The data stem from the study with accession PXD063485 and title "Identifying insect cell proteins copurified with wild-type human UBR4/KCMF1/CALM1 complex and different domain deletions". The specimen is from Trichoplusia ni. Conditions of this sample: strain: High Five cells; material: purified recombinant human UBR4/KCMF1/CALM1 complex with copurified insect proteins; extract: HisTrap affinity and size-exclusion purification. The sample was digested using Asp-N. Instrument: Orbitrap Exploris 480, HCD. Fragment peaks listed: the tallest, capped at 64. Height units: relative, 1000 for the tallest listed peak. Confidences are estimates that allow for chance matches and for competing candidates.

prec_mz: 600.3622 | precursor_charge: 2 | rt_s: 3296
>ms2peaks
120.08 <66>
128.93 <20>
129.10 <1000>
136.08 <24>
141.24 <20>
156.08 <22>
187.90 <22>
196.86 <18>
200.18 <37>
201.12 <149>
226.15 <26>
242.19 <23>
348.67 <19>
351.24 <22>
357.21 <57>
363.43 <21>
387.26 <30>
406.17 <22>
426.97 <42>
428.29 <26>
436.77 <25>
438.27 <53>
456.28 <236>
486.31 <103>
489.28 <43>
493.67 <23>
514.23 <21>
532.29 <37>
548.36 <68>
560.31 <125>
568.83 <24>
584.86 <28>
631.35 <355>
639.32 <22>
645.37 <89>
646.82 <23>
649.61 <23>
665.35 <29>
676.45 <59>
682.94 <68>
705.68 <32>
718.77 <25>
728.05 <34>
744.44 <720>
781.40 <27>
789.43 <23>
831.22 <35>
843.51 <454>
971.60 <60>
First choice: DIKVIAATNRV - 99%
Elemental formula: C52H94N16O16
Theoretical neutral mass: 1198.7034 Da
Intensity explained: 53%
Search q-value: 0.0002
Protein: 26S proteasome regulatory subunit 6A-B (LOC113504711, A0A7E5WRJ3)
Position in protein: 314-324
Species: Trichoplusia ni
Order taken from the database: D1-I2, T8-V11
Peak assignments:
201.12: a2
242.19: internal-IK
357.21: b3
428.29: a4
438.27: b4-H2O
456.28: b4
486.31: y9^2+
489.28: y4
560.31: y5
631.35: y6
744.44: y7
843.51: y8
971.60: y9